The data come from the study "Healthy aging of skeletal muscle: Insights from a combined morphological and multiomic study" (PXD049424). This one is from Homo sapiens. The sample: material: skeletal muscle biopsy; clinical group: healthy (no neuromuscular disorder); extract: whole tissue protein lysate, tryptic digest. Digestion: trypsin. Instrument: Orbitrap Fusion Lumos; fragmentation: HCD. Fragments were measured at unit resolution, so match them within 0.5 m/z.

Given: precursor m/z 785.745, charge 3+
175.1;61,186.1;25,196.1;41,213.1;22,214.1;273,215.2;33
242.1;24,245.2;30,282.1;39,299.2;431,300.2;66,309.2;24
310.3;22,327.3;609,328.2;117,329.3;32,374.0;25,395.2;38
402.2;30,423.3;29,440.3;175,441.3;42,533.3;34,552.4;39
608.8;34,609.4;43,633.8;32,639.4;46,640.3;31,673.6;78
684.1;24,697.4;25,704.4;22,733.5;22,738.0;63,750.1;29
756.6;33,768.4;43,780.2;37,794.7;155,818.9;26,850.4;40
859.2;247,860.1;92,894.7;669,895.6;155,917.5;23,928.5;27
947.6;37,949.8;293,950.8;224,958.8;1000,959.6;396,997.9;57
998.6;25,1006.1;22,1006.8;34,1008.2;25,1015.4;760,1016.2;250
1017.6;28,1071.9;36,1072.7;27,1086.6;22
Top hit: [+27.9949]-ANLLQAEIEELRATLEQTER
Certainty: 85%
Elemental formula: C99H167N29O37
Calculated monoisotopic mass: 2354.2078 Da
Backbone bonds with an ion: 12 of 19
Fragment matches:
175.1 y(1)
533.3 y(4)
947.6 y(8)
608.8 y(10)^2
673.6 y(11)^2
738.0 y(12)^2
794.7 y(13)^2
859.2 y(14)^2
894.7 y(15)^2
958.8 y(16)^2
1015.4 y(17)^2
214.1 b(2)
327.3 b(3)
440.3 b(4)
639.4 b(6)
768.4 b(7)
1086.6 y(9)-17
196.1 b(2)-18
309.2 b(3)-18
423.3 b(4)-17
186.1 a(2)
299.2 a(3)
949.8 y(16)-18^2 or y(16)-17^2
441.3 b(4) M+1